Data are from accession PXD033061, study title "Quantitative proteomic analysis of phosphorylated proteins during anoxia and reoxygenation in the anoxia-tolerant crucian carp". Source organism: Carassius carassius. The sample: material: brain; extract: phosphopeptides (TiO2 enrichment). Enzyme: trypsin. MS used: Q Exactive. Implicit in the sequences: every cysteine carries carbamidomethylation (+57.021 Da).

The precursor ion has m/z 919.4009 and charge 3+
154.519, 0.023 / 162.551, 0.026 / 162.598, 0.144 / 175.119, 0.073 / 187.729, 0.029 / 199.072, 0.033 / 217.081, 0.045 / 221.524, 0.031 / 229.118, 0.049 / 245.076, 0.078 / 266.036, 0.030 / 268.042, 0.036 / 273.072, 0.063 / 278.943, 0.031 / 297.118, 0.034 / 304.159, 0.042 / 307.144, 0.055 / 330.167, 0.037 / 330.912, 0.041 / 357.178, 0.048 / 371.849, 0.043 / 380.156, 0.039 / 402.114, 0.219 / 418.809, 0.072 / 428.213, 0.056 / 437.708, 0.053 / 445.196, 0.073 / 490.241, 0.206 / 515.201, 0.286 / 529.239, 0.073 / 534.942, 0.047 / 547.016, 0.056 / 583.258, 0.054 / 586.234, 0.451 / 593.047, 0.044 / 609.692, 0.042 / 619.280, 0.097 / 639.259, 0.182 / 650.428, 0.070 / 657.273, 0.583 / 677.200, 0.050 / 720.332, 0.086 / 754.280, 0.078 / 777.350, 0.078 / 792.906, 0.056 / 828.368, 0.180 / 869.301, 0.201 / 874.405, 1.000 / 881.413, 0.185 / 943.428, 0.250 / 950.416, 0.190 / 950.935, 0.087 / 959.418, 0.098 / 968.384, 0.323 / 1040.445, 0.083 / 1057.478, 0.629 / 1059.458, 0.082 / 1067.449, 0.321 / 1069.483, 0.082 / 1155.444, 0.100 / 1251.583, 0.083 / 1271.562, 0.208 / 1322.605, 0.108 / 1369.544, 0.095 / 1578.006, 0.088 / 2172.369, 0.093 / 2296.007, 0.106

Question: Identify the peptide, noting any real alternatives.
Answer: LDQAAEEAMVSELDVNS[+79.9663]PGTEWER
Match confidence: 99%

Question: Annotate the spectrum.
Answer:
mz,ion
175.119,y1
304.159,y2
490.241,y3
619.280,y4
720.332,y5
777.350,y6
874.405,y7
437.708,y7++
1155.444,y9
1369.544,y11
229.118,b2
357.178,b3
428.213,b4
828.368,b8
959.418,b9
943.428,y8-H3PO4
1057.478,y9-H3PO4
529.239,y9-H3PO4++
1271.562,y11-H3PO4
330.167,int SEL
445.196,int SELD

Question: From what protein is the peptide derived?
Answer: Clathrin light chain (LOC113105697, A0A6P6PQX9, Carassius auratus), residues 177 to 200.

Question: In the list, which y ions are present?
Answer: y1, y2, y3, y4, y5, y6, y7, y9 and y11.